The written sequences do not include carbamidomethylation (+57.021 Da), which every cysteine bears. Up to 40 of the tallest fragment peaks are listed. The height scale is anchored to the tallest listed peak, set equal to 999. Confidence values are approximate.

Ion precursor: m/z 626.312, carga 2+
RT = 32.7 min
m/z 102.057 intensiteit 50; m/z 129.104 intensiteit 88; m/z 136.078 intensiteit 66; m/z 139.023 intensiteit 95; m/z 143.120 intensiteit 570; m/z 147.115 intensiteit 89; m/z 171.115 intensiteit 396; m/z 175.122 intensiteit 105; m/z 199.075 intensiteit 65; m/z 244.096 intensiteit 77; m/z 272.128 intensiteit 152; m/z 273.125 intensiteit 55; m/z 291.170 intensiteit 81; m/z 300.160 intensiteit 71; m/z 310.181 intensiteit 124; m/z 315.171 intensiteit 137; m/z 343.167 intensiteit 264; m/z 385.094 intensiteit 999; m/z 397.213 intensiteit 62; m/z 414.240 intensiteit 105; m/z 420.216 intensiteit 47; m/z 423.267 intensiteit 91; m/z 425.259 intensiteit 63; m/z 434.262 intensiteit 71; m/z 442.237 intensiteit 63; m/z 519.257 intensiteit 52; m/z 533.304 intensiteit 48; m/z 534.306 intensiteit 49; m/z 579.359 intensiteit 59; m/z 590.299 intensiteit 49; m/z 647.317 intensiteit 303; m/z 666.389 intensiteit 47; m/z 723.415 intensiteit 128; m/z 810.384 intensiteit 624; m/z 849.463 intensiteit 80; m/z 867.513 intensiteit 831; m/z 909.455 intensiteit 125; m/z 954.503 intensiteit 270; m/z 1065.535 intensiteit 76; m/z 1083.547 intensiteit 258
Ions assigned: y_1 +R (175.122), y_5 (519.257), y_6 +A (590.299), y_7 +G (647.317), y_8 +Y (810.384), y_9 +V (909.455), b_3 +VGD (272.128), b_4 +A (343.167), b_5 +V (442.237), y_2-NH3 (273.125), a_2 (129.104), a_4 (315.171), a_5 (414.240), int. GDA (244.096), imm(Y) (136.078)
First choice: VGDAVYGAASADR
Confidence in the match: very high
Elemental formula: C52H82N16O20 | Theoretical neutral mass: 1250.5891 Da | Matched intensity: 32% | Bonds covered: 7 of 12 | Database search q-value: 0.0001 | Protein match: NADPH:quinone reductase (CNY62_03590, A0A1D2KBN5)

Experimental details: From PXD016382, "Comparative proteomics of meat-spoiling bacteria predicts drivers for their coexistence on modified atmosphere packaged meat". Sample details: material: bacterial cells; medium: meat simulation medium; time: exponential growth phase. Digestion of the proteins employed trypsin. Spectra were acquired by HCD fragmentation; the instrument was Q Exactive HF-X.